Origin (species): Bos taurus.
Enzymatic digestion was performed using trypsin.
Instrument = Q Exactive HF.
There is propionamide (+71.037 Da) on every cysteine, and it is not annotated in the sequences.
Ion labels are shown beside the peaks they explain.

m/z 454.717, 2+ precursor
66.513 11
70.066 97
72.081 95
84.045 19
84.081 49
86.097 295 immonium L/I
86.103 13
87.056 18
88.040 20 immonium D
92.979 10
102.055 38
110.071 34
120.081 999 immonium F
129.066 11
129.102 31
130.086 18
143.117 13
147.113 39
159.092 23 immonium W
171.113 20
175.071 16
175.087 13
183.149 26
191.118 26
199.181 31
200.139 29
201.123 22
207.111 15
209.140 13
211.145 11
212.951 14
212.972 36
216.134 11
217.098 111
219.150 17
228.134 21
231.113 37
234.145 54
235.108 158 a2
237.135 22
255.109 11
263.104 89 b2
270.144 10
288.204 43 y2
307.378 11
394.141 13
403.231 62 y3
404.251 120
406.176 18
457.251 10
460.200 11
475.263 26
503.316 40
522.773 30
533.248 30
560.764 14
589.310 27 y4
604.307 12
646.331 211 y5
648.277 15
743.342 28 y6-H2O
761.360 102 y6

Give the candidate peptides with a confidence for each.
#1 FDGWDRL - 95%

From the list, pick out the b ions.
b2.

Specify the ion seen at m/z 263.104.
The peak at m/z 263.104 belongs to b2, i.e. the first 2 residues (FD), charge 1+.